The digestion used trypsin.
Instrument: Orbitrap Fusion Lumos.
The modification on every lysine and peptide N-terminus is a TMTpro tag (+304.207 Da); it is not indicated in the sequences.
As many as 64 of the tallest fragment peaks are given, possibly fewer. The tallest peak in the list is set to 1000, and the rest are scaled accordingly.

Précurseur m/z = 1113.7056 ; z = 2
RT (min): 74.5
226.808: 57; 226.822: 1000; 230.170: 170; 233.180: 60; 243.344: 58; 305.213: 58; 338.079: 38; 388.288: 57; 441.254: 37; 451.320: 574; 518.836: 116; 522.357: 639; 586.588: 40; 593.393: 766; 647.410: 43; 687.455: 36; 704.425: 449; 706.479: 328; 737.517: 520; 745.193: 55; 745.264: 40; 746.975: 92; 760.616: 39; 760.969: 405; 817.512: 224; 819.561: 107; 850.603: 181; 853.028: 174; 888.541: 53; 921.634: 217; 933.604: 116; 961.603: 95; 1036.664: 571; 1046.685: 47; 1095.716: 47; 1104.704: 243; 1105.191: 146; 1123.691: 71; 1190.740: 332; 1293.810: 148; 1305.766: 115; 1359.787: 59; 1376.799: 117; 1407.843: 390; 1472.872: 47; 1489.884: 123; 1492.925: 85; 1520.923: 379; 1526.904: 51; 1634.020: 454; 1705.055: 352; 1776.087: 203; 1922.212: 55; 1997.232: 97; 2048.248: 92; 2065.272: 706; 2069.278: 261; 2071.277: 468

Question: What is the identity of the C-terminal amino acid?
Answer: Lysine (K)

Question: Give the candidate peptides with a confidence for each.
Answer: KLADSGLNIIAAK (0.99)

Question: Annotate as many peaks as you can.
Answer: 305.213 (whole tag); 451.320 (y1); 522.357 (y2); 593.393 (y3); 647.410 (b7^2); 704.425 (b8^2); 706.479 (y4); 737.517 (b1); 760.969 (b9^2); 817.512 (b10^2); 819.561 (y5); 850.603 (b2); 853.028 (b11^2); 888.541 (b12^2); 921.634 (b3); 933.604 (y6); 1036.664 (b4); 1046.685 (y7); 1104.704 (precursor-18^2); 1105.191 (precursor-17^2); 1123.691 (b5); 1190.740 (y9); 1293.810 (b7); 1305.766 (y10); 1359.787 (y11-17); 1376.799 (y11); 1407.843 (b8); 1472.872 (y12-17); 1489.884 (y12); 1492.925 (a9); 1520.923 (b9); 1634.020 (b10); 1705.055 (b11); 1776.087 (b12)

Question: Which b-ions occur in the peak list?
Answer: b1, b2, b3, b4, b5, b7, b8, b9, b10, b11 and b12.

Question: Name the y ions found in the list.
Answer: y1, y2, y3, y4, y5, y6, y7, y9, y10, y11 and y12.

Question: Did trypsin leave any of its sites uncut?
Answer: After K1; 1 in total.

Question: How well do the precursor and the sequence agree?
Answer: With a calculated m/z of 1113.7037, the error comes to +1.7 ppm.